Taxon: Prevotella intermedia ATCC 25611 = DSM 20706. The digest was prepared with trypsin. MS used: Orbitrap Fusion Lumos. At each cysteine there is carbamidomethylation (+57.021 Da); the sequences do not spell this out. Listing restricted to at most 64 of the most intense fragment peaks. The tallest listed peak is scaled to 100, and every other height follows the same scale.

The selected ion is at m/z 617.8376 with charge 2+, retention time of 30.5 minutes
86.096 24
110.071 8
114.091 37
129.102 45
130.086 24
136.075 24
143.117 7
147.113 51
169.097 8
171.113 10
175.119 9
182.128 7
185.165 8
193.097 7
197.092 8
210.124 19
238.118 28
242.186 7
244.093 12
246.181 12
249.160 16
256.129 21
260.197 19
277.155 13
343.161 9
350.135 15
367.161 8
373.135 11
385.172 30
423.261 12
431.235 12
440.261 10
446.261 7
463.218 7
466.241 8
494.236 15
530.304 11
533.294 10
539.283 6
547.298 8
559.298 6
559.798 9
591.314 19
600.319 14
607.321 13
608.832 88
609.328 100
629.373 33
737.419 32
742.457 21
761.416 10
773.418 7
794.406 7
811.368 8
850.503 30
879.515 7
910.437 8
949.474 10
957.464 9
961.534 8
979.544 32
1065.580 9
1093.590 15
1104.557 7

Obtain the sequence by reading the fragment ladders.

The 2+ precursor ion, m/z 617.8376, has neutral mass 1233.661 Da.

y series read C-terminus first; origin at water plus a proton (19.018):
y1 147.113: +128.095 = K
y2 260.197: +113.084 = L/I
y3 423.261: +163.064 = Y
y(n) 609.328: +186.067 = maybe W, or A + D, or E + G; order not shown
y(n) 737.419: +128.091 = K
y(n) 850.503: +113.084 = L/I
y(n) 979.544: +129.041 = E
y(n) 1093.590: +114.046 = N
From the last y ion up to MH+: 141.08 = V with the terminal +42.01

b-ion ladder, read starting at the N-terminus, from a single proton (1.007):
b(n) 256.129: +255.122 = unidentified residues
b(n) 385.172: +129.043 = E

Reading, N- to C-terminus: (+42.01)-VNELK[186.067 Da]YLK (unresolved stretches are given as masses). Any L could be I.

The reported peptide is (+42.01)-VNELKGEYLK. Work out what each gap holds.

Gap 186.067 -> GE (186.064)
Peptide mass: 1233.661 Da (calculated).

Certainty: fairly confident
What each peak is: y5 (609.328); precursor-H2O++ (608.832); y1 (147.113); y1-H2O (129.102); a1 (114.091); y8 (979.544); y6 (737.419); y7 (850.503); b3 (385.172); b2-H2O (238.118); imm(L/I) (86.096); y1-NH3 (130.086); imm(Y) (136.075); b2 (256.129); y5-H2O (591.314); y2 (260.197); internal YL-CO (249.160); y9 (1093.590); internal GEY (350.135); internal YL (277.155); internal NE (244.093); y3 (423.261); b8-H2O (957.464); b3-H2O (367.161); y9++ (547.298); y8-H2O (961.534); internal GEYL (463.218); b7-H2O (794.406); y2-H2O (242.186)